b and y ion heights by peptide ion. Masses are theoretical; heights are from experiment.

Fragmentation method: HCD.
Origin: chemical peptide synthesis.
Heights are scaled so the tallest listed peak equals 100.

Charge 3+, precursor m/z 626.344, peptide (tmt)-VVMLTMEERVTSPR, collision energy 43
175.119 73 y_1
272.172 30 y_2
329.239 78 b_1
358.214 27 y_6^2+
359.204 21 y_3
422.735 57 y_7^2+
428.307 94 b_2
460.251 35 y_4
487.257 2 y_8^2+
552.777 4 y_9^2+
559.348 100 b_3
603.301 4 y_10^2+
659.857 11 b_9^2+
672.432 39 b_4
715.421 3 y_6
725.363 6 y_12^2+
759.915 5 b_11^2+
773.479 30 b_5
774.897 13 y_13^2+
803.431 4 b_12^2+
844.464 3 y_7
851.957 2 b_13^2+
904.520 3 b_6
1033.562 5 b_7
1162.605 4 b_8
1318.706 2 b_9

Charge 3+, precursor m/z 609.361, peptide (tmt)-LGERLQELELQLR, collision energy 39
175.119 52 y_1
288.203 8 y_2
343.213 18 b_4^2+
343.254 10 b_1
399.755 2 b_5^2+
400.276 5 b_2
416.262 9 y_3
463.785 6 b_6^2+
528.306 28 b_7^2+
529.346 36 y_4
584.848 17 b_8^2+
649.383 100 y_10^2+
658.388 24 y_5
705.911 31 b_10^2+
713.904 2 y_11^2+
742.415 15 y_12^2+
769.941 40 b_11^2+
771.472 26 y_6
798.503 2 b_5
826.483 13 b_12^2+
900.515 15 y_7
1028.573 8 y_8
1141.658 6 y_9
1297.759 2 y_10
1410.815 1 b_10

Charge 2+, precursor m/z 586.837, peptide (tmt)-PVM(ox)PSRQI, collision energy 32
260.160 13 y_2
416.262 13 y_3
426.291 61 b_2
457.260 100 b_6^2+
521.289 39 b_7^2+
573.327 83 b_3
600.346 52 y_5
747.382 13 y_6
757.412 17 b_5
846.450 9 y_7

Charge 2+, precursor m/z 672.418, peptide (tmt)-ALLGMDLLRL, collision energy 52
288.203 19 y_2
301.207 100 b_1
401.287 56 y_3
414.291 69 b_2
514.371 17 y_4
527.375 31 b_3
584.397 47 b_4
715.437 8 b_5
817.460 4 y_7
830.464 34 b_6
930.544 3 y_8

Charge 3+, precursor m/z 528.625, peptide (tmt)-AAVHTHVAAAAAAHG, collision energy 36
213.098 5 y_2
284.135 100 y_3
301.207 7 b_1
304.690 29 b_4^2+
355.172 15 y_4
355.213 15 b_5^2+
372.244 35 b_2
423.743 83 b_6^2+
426.210 12 y_5
438.228 12 y_10^2+
471.313 79 b_3
473.277 56 b_7^2+
488.752 3 y_11^2+
497.247 8 y_6
508.796 52 b_8^2+
544.314 79 b_9^2+
568.284 15 y_7
579.833 80 b_10^2+
608.372 52 b_4
615.351 52 b_11^2+
639.321 39 y_8
650.870 20 b_12^2+
709.419 43 b_5
738.389 21 y_9
875.448 6 y_10

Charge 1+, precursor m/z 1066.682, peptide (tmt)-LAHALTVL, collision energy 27
343.254 11 b_1
414.291 27 b_2
551.350 56 b_3
622.387 84 b_4
653.398 24 y_6
724.435 11 y_7
735.471 91 b_5
836.519 83 b_6
935.588 100 b_7

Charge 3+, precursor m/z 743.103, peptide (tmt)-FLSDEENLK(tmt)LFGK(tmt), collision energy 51
376.276 19 y_1
377.239 100 b_1
433.297 34 y_2
490.323 37 b_2
525.857 2 y_5^2+
577.355 17 b_3
580.366 33 y_3
692.382 74 b_4
693.450 11 y_4
821.424 22 b_5
950.467 21 b_6
1064.510 20 b_7
1177.594 4 b_8

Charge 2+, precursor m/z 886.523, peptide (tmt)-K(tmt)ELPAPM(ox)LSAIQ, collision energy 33
147.076 32 y_1
260.160 25 y_2
331.198 2 y_3
418.230 3 y_4
531.314 2 y_5
547.852 8 b_6^2+
587.428 8 b_1
621.370 72 b_7^2+
677.912 69 b_8^2+
716.471 43 b_2
721.428 100 b_9^2+
756.947 95 b_10^2+
775.402 10 y_7
813.489 33 b_11^2+
829.555 39 b_3
926.608 3 b_4
943.492 3 y_9
997.645 54 b_5
1241.733 3 b_7
1354.817 2 b_8
1441.849 2 b_9
1512.886 2 b_10

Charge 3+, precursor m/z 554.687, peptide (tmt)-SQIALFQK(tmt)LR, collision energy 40
175.119 65 y_1
288.203 8 y_2
317.202 24 b_1
323.234 2 y_3^2+
387.263 5 y_4^2+
445.261 84 b_2
460.798 9 y_5^2+
517.340 7 y_6^2+
552.858 13 y_7^2+
558.345 72 b_3
609.400 11 y_8^2+
629.382 100 b_4
645.461 7 y_3
673.430 17 y_9^2+
687.929 20 b_8^2+
742.466 52 b_5
744.471 29 b_9^2+
773.519 14 y_4
889.534 15 b_6
920.588 30 y_5
1017.593 13 b_7
1033.672 23 y_6
1104.709 36 y_7
1217.793 13 y_8

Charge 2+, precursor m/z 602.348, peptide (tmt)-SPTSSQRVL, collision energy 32
132.102 2 y_1
231.170 10 y_2
317.202 98 b_1
387.271 7 y_3
444.251 5 y_8^2+
487.267 100 b_7^2+
515.303 11 b_3
536.801 40 b_8^2+
689.367 19 b_5
790.442 5 y_7
817.425 11 b_6
887.495 86 y_8